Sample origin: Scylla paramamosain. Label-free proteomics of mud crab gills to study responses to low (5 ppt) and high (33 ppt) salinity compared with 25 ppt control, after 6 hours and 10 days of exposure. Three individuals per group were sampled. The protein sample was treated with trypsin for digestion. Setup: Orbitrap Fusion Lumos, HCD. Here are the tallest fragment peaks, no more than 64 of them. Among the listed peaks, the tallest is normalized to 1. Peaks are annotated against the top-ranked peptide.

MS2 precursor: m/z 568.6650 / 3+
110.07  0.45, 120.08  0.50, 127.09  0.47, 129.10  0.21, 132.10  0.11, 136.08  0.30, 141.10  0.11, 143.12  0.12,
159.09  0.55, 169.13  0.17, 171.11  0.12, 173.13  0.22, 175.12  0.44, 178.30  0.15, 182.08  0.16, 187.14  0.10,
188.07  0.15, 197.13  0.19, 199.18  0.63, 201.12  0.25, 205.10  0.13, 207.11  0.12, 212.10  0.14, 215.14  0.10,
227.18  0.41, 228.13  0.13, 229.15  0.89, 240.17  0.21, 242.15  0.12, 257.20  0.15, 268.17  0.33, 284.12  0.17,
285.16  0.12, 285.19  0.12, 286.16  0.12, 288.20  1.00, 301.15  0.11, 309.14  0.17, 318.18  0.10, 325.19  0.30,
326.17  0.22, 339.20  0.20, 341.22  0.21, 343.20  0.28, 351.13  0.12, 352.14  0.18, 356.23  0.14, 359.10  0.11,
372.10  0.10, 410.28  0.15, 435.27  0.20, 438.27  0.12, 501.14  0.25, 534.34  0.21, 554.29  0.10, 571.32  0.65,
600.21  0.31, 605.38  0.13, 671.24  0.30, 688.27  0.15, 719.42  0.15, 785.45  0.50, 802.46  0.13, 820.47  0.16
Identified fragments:
| m/z | ion |
|---|---|
| 175.12 | y1+ +R |
| 288.20 | y2+ +L |
| 571.32 | y5+ +PAD |
| 286.16 | y5++ |
| 785.45 | y7+ +TL |
| 227.18 | b2+ +LL |
| 435.27 | b4+ +AH |
| 534.34 | b5+ +V |
| 605.38 | b6+ +A |
| 719.42 | b7+ +N |
| 820.47 | b8+ +T |
| 554.29 | y5-NH3+ |
| 802.46 | b8-H2O+ |
| 199.18 | a2+ |
| 284.12 | internal-PAD |
| 285.16 | internal-VAN |
| 110.07 | immonium H |
Best match: LLAHVANTVTLPADLR, probability 0.99
Mods: none; Monoisotopic mass: 1702.9730 Da; Explained intensity: 36%; Protein's organism: Scylla paramamosain; Neutral mass: 1702.973 Da